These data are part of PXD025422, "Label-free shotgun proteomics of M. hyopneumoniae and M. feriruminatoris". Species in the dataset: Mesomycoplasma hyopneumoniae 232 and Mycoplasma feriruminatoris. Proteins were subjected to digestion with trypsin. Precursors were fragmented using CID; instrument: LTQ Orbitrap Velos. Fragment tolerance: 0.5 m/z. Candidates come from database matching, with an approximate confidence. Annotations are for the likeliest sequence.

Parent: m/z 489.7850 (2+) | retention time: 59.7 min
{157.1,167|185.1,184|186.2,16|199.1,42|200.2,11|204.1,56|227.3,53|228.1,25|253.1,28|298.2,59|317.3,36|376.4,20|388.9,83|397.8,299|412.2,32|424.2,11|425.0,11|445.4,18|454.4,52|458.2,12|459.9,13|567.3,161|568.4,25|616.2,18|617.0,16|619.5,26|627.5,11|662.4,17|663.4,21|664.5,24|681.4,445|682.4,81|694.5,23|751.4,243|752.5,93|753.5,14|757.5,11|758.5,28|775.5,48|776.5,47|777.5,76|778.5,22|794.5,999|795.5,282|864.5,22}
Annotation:
ion	m/z
y2 +GK	204.1
y3 +L	317.3
y5 +SY	567.3
y6 +N	681.4
y7 +I	794.5
y7(2+)	397.8
y8(2+) +I	454.4
b2 +AI	185.1
b3 +I	298.2
b4 +N	412.2
b6 +SY	662.4
b7 +L	775.5
y6-H2O	663.4
y7-NH3	777.5
y7-H2O(2+)	388.9
b7-NH3	758.5
a2	157.1
y5 13C	568.4
y6 13C	682.4
y7-NH3 13C	778.5
y7 13C	795.5
Likeliest peptide: AIINSYLGK - almost certain
Modifications: none | Elemental formula: C45H75N11O13 | Calculated monoisotopic mass: 977.5546 Da | Error: +0.9 ppm | Intensity explained: 80% | Protein: Surface lipoprotein (p65, Q5ZZN0) | Organism: Mesomycoplasma hyopneumoniae | Precursor neutral mass: 977.555 Da